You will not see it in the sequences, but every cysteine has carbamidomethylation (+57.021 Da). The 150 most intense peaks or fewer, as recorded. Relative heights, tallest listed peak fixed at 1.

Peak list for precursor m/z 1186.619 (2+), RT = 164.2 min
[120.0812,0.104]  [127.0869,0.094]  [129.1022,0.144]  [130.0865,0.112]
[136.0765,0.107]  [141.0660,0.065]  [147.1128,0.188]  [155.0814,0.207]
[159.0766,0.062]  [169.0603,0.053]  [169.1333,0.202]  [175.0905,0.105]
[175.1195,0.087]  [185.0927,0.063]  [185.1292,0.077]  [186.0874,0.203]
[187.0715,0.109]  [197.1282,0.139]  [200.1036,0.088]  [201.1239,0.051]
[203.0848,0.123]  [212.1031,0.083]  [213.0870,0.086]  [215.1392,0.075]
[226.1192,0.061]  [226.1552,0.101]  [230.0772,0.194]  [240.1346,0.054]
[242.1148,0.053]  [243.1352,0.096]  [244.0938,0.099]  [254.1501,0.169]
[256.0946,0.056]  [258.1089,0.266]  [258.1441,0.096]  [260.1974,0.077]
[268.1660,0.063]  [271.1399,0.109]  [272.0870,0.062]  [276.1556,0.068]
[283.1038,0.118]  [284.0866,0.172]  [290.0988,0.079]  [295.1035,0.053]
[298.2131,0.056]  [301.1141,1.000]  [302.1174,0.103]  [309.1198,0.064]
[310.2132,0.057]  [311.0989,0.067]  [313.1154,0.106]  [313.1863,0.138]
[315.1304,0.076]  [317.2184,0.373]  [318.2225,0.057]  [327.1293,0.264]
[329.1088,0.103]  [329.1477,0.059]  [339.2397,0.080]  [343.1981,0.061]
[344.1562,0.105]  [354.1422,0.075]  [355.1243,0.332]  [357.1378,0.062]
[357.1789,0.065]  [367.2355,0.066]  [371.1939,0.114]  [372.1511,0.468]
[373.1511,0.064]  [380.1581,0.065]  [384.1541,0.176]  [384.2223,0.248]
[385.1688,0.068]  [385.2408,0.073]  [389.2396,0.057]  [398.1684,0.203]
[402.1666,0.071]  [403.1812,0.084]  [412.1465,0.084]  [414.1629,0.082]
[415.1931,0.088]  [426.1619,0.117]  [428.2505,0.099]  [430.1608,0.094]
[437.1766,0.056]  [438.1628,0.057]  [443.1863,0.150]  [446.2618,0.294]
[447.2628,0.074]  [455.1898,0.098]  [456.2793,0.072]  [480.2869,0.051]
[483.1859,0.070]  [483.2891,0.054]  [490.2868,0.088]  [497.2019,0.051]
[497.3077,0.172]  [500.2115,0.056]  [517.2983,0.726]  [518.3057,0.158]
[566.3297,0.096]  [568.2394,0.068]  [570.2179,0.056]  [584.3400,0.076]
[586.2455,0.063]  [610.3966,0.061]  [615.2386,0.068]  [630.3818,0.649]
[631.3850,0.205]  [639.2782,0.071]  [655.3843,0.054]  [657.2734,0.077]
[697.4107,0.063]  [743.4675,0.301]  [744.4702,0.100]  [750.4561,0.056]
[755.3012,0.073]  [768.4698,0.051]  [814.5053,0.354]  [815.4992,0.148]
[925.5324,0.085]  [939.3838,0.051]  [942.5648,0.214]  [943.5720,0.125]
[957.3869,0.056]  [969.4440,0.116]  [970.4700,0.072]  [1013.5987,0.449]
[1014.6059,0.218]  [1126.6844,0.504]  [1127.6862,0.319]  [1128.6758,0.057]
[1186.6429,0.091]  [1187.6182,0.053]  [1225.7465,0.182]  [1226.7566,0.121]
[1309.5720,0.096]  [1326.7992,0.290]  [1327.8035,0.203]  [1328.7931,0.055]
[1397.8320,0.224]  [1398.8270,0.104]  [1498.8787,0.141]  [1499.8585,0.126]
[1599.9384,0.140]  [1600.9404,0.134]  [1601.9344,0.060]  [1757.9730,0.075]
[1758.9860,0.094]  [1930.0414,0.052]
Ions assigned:
mz,ion
147.1128,y1 +K
260.1974,y2 +L
317.2184,y3 +G
446.2618,y4 +E
517.2983,y5 +A
630.3818,y6 +I
743.4675,y7 +I
814.5053,y8 +A
942.5648,y9 +Q
1013.5987,y10 +A
1126.6844,y11 +L
1225.7465,y12 +V
1326.7992,y13 +T
1397.8320,y14 +A
1498.8787,y15 +T
1599.9384,y16 +T
1930.0414,y20
186.0874,b2 +AN
301.1141,b3 +D
372.1511,b4 +A
443.1863,b5 +A
500.2115,b6 +G
615.2386,b7 +D
129.1022,y1-H2O
130.0865,y1-NH3
428.2505,y4-H2O
925.5324,y9-NH3
655.3843,y13-NH3^2
169.0603,b2-NH3
283.1038,b3-H2O
284.0866,b3-NH3
354.1422,b4-H2O
355.1243,b4-NH3
426.1619,b5-NH3
483.1859,b6-NH3
755.3012,b9-H2O
957.3869,b11-H2O
344.1562,a4
415.1931,a5
141.0660,int(GT-H2O)
159.0766,int(GT)
185.1292,int(LA)
187.0715,int(DA)
200.1036,int(AQ)
201.1239,int(TV)
230.0772,int(ND)
244.0938,int(AGD)
258.1089,int(DAA)
271.1399,int(AQA)
298.2131,int(AII)
313.1863,int(LAQ)
315.1304,int(DAAG)
371.1939,int(IAEG)
384.2223,int(LAQA)
302.1174,b3 13C
318.2225,y3 13C
373.1511,b4 13C
447.2628,y4 13C
518.3057,y5 13C
631.3850,y6 13C
744.4702,y7 13C
943.5720,y9 13C
1014.6059,y10 13C
1127.6862,y11 13C
1226.7566,y12 13C
1327.8035,y13 13C
1398.8270,y14 13C
1600.9404,y16 13C
1601.9344,y16 13C2
Ranked matches:
1) ANDAAGDGTTTATVLAQAIIAEGLK, 98%
Modified residues: none; Chemical formula: C100H170N28O38; Backbone bonds with an ion: 22 of 24; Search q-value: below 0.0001; From protein: Chaperonin GroEL (groEL, B4EXE2); Taxon: Proteus mirabilis; Measured neutral mass: 2371.223 Da; Order not shown by the fragments: A1-N2, G8-T9

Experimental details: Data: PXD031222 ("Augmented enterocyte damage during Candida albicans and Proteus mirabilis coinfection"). Species listed for the study: Candida albicans and Proteus mirabilis HI4320. Experimental condition: strain: HI4320; medium: KBM cell culture medium; treatment: none (unconditioned medium); time: 5 h. Digest: trypsin. The measurements were made on Q Exactive HF.